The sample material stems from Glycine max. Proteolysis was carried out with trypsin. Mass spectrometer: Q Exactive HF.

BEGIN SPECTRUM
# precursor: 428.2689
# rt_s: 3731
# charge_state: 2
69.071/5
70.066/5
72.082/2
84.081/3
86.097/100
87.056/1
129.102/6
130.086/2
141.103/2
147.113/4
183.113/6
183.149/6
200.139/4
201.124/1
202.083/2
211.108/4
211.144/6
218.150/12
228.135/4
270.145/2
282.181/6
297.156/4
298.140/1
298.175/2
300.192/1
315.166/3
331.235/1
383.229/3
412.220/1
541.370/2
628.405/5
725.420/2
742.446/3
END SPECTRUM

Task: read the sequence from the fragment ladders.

The precursor ion (m/z 428.2689, charge 2+) has a neutral mass of 854.523 Da.

The y ions, taken from the C-terminus, build up from water plus a proton (19.018):
y1 147.113: +128.095 = K
y2 218.150: +71.037 = A
y3 331.235: +113.085 = L/I
y5 541.370: +210.135 = a gap, perhaps L/I + P
y6 628.405: +87.035 = S
y7 742.446: +114.041 = N
What remains between the final y ion and the whole peptide (MH+)? 113.08 = L/I

b ions in order from the N-terminus, measured from a proton (1.007):
b2 228.135: +227.128 = a gap, perhaps A + R, or L/I + N, or Q + V
b3 315.166: +87.031 = S

What the steps support is LNS<210.135>LAK; they leave the rest open. Each L may be isoleucine.

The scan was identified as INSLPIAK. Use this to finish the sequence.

- LP: calculated 210.137, observed 210.135
The peptide's calculated mass is 854.523 Da.

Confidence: confident
Peak annotations: 147.113 = y1+, 218.150 = y2+, 331.235 = y3+, 541.370 = y5+, 628.405 = y6+, 742.446 = y7+, 228.135 = b2+, 315.166 = b3+, 129.102 = y1-H2O+, 130.086 = y1-NH3+, 201.124 = y2-NH3+, 725.420 = y7-NH3+, 211.108 = b2-NH3+, 297.156 = b3-H2O+, 298.140 = b3-NH3+, 200.139 = a2+, 183.149 = internal-LP-CO, 202.083 = internal-NS, 211.144 = internal-LP, 282.181 = internal-PIA, 298.175 = internal-SLP, 412.220 = internal-NSLP, 70.066 = Imm-P, 84.081 = Imm-K-NH3, 86.097 = Imm-L/I, 87.056 = Imm-N